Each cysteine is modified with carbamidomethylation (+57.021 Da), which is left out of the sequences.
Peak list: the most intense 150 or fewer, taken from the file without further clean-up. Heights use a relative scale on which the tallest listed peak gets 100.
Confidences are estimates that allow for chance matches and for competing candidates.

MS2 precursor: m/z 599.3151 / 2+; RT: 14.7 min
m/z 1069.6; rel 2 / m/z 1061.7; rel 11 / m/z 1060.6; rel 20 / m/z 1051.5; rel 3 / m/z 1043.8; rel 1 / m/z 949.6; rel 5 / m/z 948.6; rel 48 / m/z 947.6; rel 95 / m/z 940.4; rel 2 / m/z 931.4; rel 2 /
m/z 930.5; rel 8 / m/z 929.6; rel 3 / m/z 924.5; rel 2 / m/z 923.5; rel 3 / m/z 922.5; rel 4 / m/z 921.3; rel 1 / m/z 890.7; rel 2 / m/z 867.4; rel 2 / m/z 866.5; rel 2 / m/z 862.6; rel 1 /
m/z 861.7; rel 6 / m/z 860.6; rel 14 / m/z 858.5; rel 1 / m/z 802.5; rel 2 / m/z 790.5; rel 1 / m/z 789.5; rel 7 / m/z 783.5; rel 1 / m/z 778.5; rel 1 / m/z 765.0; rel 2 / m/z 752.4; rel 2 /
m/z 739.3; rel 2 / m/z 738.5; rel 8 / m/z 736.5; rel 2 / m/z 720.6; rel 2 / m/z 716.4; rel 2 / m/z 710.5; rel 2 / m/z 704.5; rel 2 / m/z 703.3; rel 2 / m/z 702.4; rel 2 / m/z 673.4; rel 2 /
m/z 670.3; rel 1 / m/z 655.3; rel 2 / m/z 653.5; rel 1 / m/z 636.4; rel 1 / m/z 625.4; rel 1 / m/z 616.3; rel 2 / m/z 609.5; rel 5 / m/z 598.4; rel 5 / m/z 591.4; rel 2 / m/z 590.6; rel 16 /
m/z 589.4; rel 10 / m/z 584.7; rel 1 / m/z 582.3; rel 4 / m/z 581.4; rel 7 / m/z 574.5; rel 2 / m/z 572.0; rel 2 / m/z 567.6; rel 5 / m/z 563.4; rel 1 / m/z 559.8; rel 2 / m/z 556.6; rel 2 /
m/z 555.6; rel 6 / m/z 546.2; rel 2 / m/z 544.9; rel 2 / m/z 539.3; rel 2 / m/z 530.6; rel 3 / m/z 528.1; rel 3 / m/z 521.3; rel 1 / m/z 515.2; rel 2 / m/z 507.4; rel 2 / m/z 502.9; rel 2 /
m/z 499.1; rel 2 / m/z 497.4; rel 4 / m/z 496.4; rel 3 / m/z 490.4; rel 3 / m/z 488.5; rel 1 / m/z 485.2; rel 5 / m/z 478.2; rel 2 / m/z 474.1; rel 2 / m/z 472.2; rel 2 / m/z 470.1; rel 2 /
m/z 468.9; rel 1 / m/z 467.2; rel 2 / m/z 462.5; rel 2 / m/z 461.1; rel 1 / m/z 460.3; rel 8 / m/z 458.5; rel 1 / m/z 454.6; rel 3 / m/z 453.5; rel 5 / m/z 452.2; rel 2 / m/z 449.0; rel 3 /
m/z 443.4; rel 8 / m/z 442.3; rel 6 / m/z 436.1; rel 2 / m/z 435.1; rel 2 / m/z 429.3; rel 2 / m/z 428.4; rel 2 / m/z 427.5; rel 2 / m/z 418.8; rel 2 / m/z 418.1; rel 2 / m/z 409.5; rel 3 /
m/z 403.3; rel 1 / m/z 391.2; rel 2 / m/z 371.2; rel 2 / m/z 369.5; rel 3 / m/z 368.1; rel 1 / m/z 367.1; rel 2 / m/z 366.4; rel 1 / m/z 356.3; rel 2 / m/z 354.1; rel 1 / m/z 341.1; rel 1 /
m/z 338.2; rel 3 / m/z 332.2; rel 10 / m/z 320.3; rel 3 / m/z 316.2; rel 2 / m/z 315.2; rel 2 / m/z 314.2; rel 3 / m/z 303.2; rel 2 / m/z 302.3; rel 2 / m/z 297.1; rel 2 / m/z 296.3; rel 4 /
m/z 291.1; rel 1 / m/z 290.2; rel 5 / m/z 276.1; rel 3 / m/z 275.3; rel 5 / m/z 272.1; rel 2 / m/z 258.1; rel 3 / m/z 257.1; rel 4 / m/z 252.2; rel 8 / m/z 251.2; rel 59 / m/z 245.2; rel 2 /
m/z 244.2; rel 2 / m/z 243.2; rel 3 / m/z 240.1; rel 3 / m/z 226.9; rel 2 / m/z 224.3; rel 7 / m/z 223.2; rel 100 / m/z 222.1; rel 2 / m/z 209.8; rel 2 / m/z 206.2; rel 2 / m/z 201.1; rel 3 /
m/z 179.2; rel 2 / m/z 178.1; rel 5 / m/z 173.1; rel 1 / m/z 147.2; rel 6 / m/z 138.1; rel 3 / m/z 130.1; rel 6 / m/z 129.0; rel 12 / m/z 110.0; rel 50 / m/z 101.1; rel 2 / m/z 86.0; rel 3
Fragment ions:
147.2	y1 +K
275.3	y2 +Q
332.2	y3 +G
460.3	y4 +Q
589.4	y5 +E
702.4	y6 +L
789.5	y7 +S
860.6	y8 +A
947.6	y9 +S
1060.6	y10 +I
251.2	b2 +HI
338.2	b3 +S
496.4	b5 +AS
609.5	b6 +L
738.5	b7 +E
1051.5	b10 +QGQ
314.2	y3-H2O
442.3	y4-H2O
929.6	y9-H2O
930.5	y9-NH3
320.3	b3-H2O
391.2	b4-H2O
223.2	a2
581.4	a6
710.5	a7
590.6	prec-H2O^2+
739.3	b7 13C
790.5	y7 13C
861.7	y8 13C
931.4	y9-NH3 13C
948.6	y9 13C
1061.7	y10 13C
Likeliest peptide: HISASLEQGQK
Estimated confidence: very high, 99%
Modifications: none
Theoretical neutral mass: 1196.6149 Da
Mass error: +0.6 ppm
Source protein: Histone family DNA-binding protein (TGME49_227970, S8F1A0)
Residues: 151-161
Organism: Toxoplasma gondii
Precursor neutral mass: 1196.616 Da
Order not fixed by the main ion series: none

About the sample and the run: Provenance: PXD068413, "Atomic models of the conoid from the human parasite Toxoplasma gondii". organism=Toxoplasma gondii. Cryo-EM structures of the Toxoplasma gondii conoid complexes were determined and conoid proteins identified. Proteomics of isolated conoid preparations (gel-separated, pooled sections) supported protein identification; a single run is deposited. The digest was prepared with trypsin. The experiment used Orbitrap Eclipse as its mass spectrometer. Expect fragment mass errors of up to 0.5 m/z.